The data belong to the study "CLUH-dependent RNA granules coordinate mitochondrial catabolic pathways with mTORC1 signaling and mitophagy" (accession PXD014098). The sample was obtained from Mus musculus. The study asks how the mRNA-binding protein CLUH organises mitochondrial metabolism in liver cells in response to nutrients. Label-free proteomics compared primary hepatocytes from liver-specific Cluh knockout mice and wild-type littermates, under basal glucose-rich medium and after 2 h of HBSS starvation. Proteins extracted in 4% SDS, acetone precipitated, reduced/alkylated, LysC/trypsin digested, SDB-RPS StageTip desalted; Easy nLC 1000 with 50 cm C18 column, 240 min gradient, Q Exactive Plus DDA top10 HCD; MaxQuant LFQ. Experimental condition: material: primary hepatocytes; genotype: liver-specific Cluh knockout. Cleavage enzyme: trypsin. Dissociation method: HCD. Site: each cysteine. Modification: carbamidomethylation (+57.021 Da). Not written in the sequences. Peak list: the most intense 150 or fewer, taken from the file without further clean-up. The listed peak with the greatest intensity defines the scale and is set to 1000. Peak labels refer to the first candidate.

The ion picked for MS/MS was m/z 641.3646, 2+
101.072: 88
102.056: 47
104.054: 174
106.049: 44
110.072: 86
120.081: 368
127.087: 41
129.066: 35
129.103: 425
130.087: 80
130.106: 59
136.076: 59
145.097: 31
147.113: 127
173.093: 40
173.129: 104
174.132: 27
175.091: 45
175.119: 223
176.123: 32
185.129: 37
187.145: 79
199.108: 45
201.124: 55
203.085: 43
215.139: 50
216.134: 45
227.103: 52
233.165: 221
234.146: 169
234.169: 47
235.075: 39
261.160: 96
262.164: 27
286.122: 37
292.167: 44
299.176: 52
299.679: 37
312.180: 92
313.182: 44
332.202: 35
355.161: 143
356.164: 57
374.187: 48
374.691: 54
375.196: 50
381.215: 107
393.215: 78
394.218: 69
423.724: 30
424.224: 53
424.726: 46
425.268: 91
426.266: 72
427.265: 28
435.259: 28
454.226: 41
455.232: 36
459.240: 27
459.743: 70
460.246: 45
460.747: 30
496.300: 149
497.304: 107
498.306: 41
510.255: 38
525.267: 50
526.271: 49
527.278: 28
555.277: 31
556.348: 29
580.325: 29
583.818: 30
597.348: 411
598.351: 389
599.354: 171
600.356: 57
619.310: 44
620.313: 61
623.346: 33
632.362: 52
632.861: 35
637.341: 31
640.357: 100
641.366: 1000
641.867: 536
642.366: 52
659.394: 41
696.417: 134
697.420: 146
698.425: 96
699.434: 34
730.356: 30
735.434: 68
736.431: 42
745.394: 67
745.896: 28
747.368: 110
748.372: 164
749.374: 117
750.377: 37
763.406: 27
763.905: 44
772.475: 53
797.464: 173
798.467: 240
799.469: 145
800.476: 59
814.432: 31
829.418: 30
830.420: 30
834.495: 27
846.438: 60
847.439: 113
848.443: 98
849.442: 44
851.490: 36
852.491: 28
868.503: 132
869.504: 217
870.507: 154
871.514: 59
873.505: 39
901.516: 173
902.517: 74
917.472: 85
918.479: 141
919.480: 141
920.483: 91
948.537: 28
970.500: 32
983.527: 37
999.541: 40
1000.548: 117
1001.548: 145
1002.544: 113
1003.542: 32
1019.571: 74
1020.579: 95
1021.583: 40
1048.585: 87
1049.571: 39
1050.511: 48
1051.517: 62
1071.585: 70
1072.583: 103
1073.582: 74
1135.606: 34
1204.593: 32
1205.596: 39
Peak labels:
  147.11 y1
  234.15 y2
  381.22 y3
  510.26 y4
  623.35 y5
  312.18 y5++
  659.39 b5
  772.48 b6
  901.52 b7
  1048.59 b8
  1135.61 b9
  129.10 y1-H2O
  130.09 y1-NH3
  216.13 y2-H2O
  632.36 parent-H2O++
  641.37 parent++
  102.06 immonium E
  120.08 immonium F
  130.11 y1-H2O iso1
  632.86 parent-H2O++ iso1
  641.87 parent++ iso1
  642.37 parent++ iso2
  902.52 b7 iso1
Candidates: {"FRELILEFSK": 0.99}
Formula: C61H96N14O16
Calculated mass: 1280.7129 Da
Backbone bonds with an ion: 5 of 9
Protein: Epidermal growth factor receptor (Egfr, Q01279)
Species: Mus musculus
Residues whose order the peaks leave open: F1-I5